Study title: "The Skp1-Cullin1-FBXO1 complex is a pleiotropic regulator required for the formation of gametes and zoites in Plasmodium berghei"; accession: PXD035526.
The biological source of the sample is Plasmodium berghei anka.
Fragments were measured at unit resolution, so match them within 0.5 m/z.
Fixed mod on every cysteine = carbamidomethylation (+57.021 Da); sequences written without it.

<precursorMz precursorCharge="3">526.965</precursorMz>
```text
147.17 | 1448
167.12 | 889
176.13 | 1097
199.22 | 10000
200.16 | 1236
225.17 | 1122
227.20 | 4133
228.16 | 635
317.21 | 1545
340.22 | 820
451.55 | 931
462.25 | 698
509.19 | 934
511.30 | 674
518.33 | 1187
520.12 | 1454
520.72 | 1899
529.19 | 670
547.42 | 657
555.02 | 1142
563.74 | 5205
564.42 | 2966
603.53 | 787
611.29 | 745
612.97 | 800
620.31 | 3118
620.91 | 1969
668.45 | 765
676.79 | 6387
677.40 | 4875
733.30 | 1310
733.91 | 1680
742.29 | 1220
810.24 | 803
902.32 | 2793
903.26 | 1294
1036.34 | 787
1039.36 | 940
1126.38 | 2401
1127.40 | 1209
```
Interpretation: IILISHCGRPDGLK (very high)
PTMs: only the fixed ones; Chemical formula: C69H119N21O19S; Monoisotopic mass: 1577.8712 Da; Bond coverage: 10 of 13; Order not shown by the fragments: G8-R9, P10-D11, G12-L13
Ions assigned: y1 = 147.17 | a2 = 199.22 | b2 = 227.20 | y3 = 317.21 | b3 = 340.22 | y8++ or y12+++ = 451.55 | y9++ = 520.72 | y5 = 529.19 | y10++ = 563.74 | y11-H2O++ = 611.29 | y11++ = 620.31 | y12++ = 676.79 | b6 = 677.40 | y13++ = 733.30 | y7 = 742.29 | y8 = 902.32 | y8 isotope = 903.26 | y9 = 1039.36 | y10 = 1126.38 | y10 isotope = 1127.40